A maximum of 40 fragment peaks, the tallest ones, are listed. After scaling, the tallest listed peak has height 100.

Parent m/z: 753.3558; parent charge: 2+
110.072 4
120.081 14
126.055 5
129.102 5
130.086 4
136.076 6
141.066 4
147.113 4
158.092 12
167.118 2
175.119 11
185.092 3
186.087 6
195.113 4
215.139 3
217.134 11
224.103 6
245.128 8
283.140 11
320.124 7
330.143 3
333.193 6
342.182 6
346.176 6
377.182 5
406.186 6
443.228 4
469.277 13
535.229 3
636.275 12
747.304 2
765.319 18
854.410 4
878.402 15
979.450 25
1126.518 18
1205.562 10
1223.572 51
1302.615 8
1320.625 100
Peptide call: NAPPFTIETEAC[+57.0215]R - 99%
PTMs: carbamidomethylation on C12; Formula: C64H100N18O22S; Intensity explained: 82%; Bonds covered: 10 of 12; Neutral mass: 1504.697 Da; Peptide ends: one end was not made by the enzyme; Residues the ladder does not order: N1-A2, A11-C12
Interpreted peaks: y11 (1320.625); y10 (1223.572); y8 (979.450); y6 (765.319); y9 (1126.518); y7 (878.402); immonium F (120.081); y5 (636.275); a2 (158.092); b3 (283.140); y1 (175.119); internal PF-CO (217.134); y10-H2O (1205.562); internal PF (245.128); y11-H2O (1302.615); internal PPF (342.182); y3 (406.186); internal PFT (346.176); b2 (186.087); internal PP (195.113); internal PPFT (443.228); internal TI (215.139); y4 (535.229); internal PP-CO (167.118); y6-H2O (747.304)

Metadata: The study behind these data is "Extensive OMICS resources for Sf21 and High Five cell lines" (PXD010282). The study's record names Spodoptera frugiperda and Trichoplusia ni. Sample details: strain: Sf21; material: cells; extract: tryptic peptides, high pH reversed-phase prefractionated; method: MaxQuant Andromeda peak list, HCD FTMS. Peptides were produced with trypsin as the protease. Fragments with a clear isotope pattern were recalculated as singly charged ions.